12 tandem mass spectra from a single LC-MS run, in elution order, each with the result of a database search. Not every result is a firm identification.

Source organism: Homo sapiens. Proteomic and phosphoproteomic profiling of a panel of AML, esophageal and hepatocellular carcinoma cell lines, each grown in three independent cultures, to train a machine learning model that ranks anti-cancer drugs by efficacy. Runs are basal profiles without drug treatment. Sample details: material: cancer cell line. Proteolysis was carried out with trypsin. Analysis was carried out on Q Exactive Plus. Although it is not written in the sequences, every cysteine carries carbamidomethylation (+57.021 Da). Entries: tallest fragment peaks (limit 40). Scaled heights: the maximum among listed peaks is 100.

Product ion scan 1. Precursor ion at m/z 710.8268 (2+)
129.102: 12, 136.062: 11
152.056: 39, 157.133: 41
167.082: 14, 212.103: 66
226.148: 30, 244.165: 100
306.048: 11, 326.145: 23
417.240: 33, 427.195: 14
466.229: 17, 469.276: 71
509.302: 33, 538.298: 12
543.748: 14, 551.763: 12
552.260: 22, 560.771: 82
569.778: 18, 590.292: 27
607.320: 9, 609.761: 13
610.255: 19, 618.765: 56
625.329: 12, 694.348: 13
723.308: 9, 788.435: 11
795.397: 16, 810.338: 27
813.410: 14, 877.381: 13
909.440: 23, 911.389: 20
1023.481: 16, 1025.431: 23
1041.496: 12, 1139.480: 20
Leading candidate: ALPNNTSSS(+79.97)PQPK (0.95); else ALPNNTSS(+79.97)SPQPK (0.05)
Positional isomers that this scan does not fully resolve.
Peak labels, taking the likeliest candidate: 129.102 y1-18, 157.133 a2, 212.103 int(PN), 244.165 y2, 326.145 int(PNN), 427.195 int(PNNT), 469.276 y4, 538.298 y5-98, 569.778 y11-98^2, 609.761 y11-18^2, 610.255 y11-17^2, 618.765 y11^2, 625.329 y6-98, 723.308 y6, 810.338 y7, 813.410 y8-98, 911.389 y8, 1025.431 y9, 1041.496 y10-98, 1139.480 y10

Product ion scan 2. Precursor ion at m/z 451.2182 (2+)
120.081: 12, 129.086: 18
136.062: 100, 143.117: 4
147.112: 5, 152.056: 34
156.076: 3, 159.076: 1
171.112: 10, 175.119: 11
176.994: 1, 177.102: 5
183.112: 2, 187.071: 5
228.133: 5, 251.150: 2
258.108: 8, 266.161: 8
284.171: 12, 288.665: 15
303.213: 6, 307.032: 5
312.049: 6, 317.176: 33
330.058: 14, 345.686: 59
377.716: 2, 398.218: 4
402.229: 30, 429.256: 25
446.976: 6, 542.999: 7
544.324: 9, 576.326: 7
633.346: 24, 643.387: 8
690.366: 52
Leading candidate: LGGFGS(+79.97)KR (0.99)
Peak labels: 120.081 F immonium, 143.117 a2, 171.112 b2, 175.119 y1, 228.133 b3, 288.665 y5-98^2, 303.213 y2, 317.176 y6-98^2, 345.686 y7-98^2, 402.229 precursor-98^2, 429.256 y4-98, 576.326 y5-98, 633.346 y6-98, 690.366 y7-98

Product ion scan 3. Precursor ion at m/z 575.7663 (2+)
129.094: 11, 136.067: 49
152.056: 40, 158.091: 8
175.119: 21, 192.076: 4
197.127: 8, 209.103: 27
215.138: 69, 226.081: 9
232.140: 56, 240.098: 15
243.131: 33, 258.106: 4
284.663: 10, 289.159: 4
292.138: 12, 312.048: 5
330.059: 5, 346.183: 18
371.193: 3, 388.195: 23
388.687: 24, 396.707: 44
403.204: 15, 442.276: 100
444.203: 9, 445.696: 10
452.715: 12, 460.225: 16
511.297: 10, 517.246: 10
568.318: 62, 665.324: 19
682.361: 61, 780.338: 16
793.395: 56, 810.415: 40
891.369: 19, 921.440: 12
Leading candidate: LEQNGS(+79.97)PLGR (0.99)
Peak labels: 158.091 y1-17, 175.119 y1, 215.138 a2, 232.140 y2, 240.098 int(EQ-18), 243.131 b2, 258.106 int(EQ), 284.663 y6-98^2, 371.193 b3, 442.276 y4, 445.696 y8-18^2, 511.297 y5-98, 568.318 y6-98, 682.361 y7-98, 780.338 y7, 810.415 y8-98, 891.369 y8-17

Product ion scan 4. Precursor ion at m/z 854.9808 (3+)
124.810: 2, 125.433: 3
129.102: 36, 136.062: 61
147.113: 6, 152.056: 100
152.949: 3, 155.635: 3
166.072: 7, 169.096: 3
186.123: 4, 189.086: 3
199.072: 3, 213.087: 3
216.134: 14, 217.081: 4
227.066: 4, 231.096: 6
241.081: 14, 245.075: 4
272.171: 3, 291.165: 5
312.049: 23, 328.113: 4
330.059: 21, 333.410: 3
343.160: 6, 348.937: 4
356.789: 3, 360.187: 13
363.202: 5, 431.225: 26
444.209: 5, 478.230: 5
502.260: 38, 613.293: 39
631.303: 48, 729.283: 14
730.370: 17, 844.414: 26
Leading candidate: SKFDS(+79.97)DEEEEDTENVEAAS(+79.97)SGK (0.75); else SKFDSDEEEEDT(+79.97)ENVEAAS(+79.97)SGK (0.10); else SKFDS(+79.97)DEEEEDTENVEAASS(+79.97)GK (0.10)
Positional isomers that this scan does not fully resolve.
Peak labels, taking the likeliest candidate: 129.102 y1-18, 147.113 y1, 186.123 y2-18, 216.134 b2, 291.165 y3, 343.160 int(ENV), 360.187 y4-98, 363.202 b3, 431.225 y5-98, 444.209 int(TENV), 478.230 b4, 502.260 y6-98, 631.303 y7-98, 729.283 y7, 730.370 y8-98, 844.414 y9-98

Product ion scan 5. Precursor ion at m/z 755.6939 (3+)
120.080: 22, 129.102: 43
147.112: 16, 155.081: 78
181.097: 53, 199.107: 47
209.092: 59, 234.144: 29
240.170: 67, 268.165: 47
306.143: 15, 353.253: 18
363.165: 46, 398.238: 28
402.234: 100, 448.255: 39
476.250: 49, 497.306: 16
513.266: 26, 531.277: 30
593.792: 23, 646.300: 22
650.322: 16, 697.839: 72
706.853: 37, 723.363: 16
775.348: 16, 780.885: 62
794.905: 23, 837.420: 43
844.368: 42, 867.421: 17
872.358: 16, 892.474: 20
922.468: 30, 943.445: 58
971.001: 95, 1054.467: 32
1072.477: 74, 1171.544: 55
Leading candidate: EPPGLIFNKVEVS(+79.97)EDEPASK (0.99)
Peak labels: 120.080 F immonium, 129.102 y1-18, 147.112 y1, 155.081 int(PG), 199.107 a2, 209.092 b2-18, 234.144 y2, 268.165 int(PGL), 306.143 b3-18, 363.165 b4-18, 402.234 y4, 476.250 b5-18, 513.266 y5-18, 531.277 y5, 646.300 y6, 650.322 y12-98^2, 775.348 y7, 780.885 y14-98^2, 837.420 y15-98^2, 844.368 y8-98, 922.468 y17-98^2, 943.445 y9-98, 971.001 y18-98^2, 1072.477 y10-98, 1171.544 y11-98

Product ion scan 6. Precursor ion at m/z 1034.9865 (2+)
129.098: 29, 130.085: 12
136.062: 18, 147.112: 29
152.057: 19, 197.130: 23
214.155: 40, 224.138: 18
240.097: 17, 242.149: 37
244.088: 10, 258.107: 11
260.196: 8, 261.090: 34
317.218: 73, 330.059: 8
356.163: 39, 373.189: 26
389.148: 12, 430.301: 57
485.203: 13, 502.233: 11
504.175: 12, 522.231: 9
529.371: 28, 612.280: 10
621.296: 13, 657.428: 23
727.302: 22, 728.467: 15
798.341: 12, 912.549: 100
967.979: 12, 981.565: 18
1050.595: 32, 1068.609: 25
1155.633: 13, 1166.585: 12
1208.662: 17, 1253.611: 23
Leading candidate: QLMEQDASSS(+79.97)PSAQVIGLK (0.95)
Peak labels: 130.085 y1-17, 147.112 y1, 214.155 a2, 224.138 b2-18, 240.097 int(EQ-18), 242.149 b2, 258.107 int(EQ), 260.196 y2, 261.090 int(ME), 317.218 y3, 356.163 b3-17, 373.189 b3, 389.148 int(MEQ), 430.301 y4, 485.203 b4-17, 502.233 b4, 504.175 int(MEQD), 529.371 y5, 612.280 b5-18, 657.428 y6, 727.302 b6-18, 728.467 y7, 798.341 b7-18, 912.549 y9, 981.565 y10-98, 1068.609 y11-98, 1155.633 y12-98, 1166.585 y11, 1253.611 y12

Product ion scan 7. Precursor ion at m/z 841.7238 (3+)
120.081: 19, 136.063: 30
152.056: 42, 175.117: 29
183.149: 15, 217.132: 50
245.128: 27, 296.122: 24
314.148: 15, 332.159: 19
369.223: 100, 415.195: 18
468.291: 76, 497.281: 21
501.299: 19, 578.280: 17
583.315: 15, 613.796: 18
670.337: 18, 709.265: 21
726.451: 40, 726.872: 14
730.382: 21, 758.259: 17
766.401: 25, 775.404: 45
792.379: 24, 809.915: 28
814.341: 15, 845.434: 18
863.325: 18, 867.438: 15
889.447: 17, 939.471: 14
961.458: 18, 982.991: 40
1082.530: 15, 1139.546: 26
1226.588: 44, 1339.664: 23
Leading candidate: ESPFSTSAS(+79.97)PLLSGSQHFDVPPR (0.99)
Peak labels: 120.081 F immonium, 175.117 y1, 217.132 int(PF-28), 245.128 int(PF), 296.122 b3-18, 314.148 int(SPF-18), 332.159 int(SPF), 369.223 y3, 468.291 y4, 583.315 y5, 613.796 y11^2, 670.337 y12^2, 726.872 y13^2, 730.382 y6, 766.401 y14-18^2, 775.404 y14^2, 809.915 y15-98^2, 845.434 y16-98^2, 867.438 y7, 939.471 y18-98^2, 982.991 y19-98^2, 1082.530 y9, 1139.546 y10, 1226.588 y11, 1339.664 y12

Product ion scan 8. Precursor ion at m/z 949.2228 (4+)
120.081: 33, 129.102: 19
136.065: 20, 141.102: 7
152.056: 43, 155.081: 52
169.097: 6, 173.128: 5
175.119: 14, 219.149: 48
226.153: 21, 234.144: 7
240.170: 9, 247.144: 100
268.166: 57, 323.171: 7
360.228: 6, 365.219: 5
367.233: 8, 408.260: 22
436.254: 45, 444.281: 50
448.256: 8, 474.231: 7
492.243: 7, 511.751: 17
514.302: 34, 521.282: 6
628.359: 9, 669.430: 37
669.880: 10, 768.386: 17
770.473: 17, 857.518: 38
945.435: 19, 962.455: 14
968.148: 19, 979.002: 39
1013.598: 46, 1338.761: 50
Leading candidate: VFIPGLPAPS(+79.97)LTMSNTMPRPST(+79.97)PLDGVSTPKPLSK (0.20); else VFIPGLPAPSLTMS(+79.97)NTMPRPST(+79.97)PLDGVSTPKPLSK (0.15); else VFIPGLPAPSLT(+79.97)MSNTMPRPST(+79.97)PLDGVSTPKPLSK (0.10); else VFIPGLPAPS(+79.97)LTMSNTMPRPS(+79.97)TPLDGVSTPKPLSK (0.10)
Positional isomers that this scan does not fully resolve.
Peak labels, taking the likeliest candidate: 120.081 F immonium, 129.102 y1-18, 141.102 int(PA-28), 155.081 int(PG), 169.097 int(PA), 219.149 a2, 226.153 int(PK), 234.144 y2, 247.144 b2, 268.166 int(IPG), 360.228 b3, 365.219 int(PGLP), 436.254 int(PGLPA), 444.281 y4, 514.302 b5, 669.430 y6, 669.880 y13^2, 768.386 y21^3, 770.473 y7, 979.002 y18^2, 1013.598 y10, 1338.761 y13

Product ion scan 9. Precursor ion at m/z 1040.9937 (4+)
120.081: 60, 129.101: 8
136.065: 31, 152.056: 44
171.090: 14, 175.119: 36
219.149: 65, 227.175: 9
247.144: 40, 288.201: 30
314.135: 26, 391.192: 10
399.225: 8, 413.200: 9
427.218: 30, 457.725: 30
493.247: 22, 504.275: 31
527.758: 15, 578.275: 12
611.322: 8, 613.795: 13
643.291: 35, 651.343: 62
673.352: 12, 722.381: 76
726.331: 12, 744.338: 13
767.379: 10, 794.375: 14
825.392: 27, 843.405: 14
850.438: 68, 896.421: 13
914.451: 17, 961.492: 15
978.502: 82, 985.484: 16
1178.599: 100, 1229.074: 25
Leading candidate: VFPSEITDTVAASTAQS(+79.97)PGM(+15.99)NLSHSASSLSLQQAFSELR (0.40); else VFPSEITDTVAAS(+79.97)TAQSPGM(+15.99)NLSHSASSLSLQQAFSELR (0.10); else VFPSEITDTVAASTAQSPGM(+15.99)NLSHSAS(+79.97)SLSLQQAFSELR (0.10); else VFPSEITDTVAASTAQSPGM(+15.99)NLSHS(+79.97)ASSLSLQQAFSELR (0.05)
Positional isomers that this scan does not fully resolve.
Peak labels, taking the likeliest candidate: 120.081 F immonium, 175.119 y1, 219.149 a2, 247.144 b2, 288.201 y2, 314.135 int(PSE), 427.218 int(PSEI), 504.275 y4, 643.291 int(PSEITD), 651.343 y5, 673.352 b6, 722.381 y6, 850.438 y7, 978.502 y8, 1178.599 y10

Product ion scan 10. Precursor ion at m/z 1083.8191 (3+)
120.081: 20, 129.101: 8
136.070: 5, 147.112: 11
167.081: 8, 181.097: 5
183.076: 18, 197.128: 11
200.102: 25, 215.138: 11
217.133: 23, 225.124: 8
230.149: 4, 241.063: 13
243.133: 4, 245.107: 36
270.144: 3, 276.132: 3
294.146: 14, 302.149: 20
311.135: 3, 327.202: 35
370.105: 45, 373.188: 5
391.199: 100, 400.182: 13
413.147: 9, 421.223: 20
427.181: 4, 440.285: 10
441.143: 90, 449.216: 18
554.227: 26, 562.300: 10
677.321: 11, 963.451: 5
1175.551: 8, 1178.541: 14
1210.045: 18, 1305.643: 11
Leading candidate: AQPFGFIDSDT(+79.97)DAEEERIPAT(+79.97)PVVIPM(+15.99)K (0.30); else AQPFGFIDS(+79.97)DTDAEEERIPAT(+79.97)PVVIPM(+15.99)K (0.30)
Positional isomers that this scan does not fully resolve.
Peak labels, taking the likeliest candidate: 120.081 F immonium, 129.101 y1-18, 147.112 y1, 183.076 b2-17, 200.102 b2, 230.149 y2-64, 294.146 y2, 302.149 int(PFG), 327.202 y3-64, 373.188 y3-18, 391.199 y3, 440.285 y4-64, 449.216 int(PFGF), 562.300 int(PFGFI), 677.321 int(PFGFID), 963.451 b9

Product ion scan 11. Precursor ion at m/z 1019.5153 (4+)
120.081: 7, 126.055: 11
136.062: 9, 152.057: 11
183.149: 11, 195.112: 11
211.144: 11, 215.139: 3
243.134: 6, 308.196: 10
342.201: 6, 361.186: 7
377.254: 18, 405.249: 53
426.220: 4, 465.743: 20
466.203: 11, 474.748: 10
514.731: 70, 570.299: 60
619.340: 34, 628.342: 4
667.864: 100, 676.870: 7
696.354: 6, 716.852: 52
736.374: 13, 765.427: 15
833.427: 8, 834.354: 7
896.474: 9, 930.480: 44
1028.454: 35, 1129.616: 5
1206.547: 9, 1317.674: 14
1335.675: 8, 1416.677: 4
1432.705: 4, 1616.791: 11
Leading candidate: LEVSVDGLTLSPDPEERPGAEGAPLLPPPLPPPS(+79.97)PPGSGR (0.60)
Peak labels: 183.149 int(PL-28), 195.112 int(PP), 211.144 int(PL), 215.139 a2, 243.134 b2, 308.196 int(LPP), 342.201 b3, 405.249 int(LPPP), 465.743 y10-98^2, 466.203 y9^2, 514.731 y10^2, 570.299 y6, 619.340 y13-98^2, 667.864 y14-98^2, 716.852 y14^2, 736.374 y8-98, 833.427 y9-98, 834.354 y8, 896.474 b9-18, 930.480 y10-98, 1028.454 y10, 1432.705 y14

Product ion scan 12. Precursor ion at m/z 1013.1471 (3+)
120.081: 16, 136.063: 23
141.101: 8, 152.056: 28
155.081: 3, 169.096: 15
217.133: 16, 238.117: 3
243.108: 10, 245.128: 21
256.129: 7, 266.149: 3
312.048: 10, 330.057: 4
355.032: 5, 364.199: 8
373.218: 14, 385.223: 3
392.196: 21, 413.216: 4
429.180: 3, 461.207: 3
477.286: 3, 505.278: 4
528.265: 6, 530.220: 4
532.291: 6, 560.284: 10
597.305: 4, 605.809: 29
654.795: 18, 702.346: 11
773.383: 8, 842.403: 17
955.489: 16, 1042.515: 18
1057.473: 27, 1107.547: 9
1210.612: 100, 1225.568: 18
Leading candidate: NQGETPTTEVPAPFFLPASLS(+79.97)ANNTPTR (0.90)
Peak labels: 120.081 F immonium, 141.101 int(PA-28), 169.096 int(PA), 217.133 int(PF-28), 238.117 int(PAS-18), 243.108 b2, 245.128 int(PF), 256.129 int(PAS), 266.149 int(PAP), 373.218 y3, 392.196 int(PFF), 413.216 int(PAPF), 429.180 b4, 505.278 int(PFFL), 528.265 int(PTTEV), 530.220 b5, 560.284 int(PAPFF), 605.809 y12-98^2, 654.795 y12^2, 702.346 y6, 773.383 y7, 842.403 y8-98, 955.489 y9-98, 1042.515 y10-98, 1057.473 b10, 1210.612 y12-98, 1225.568 b12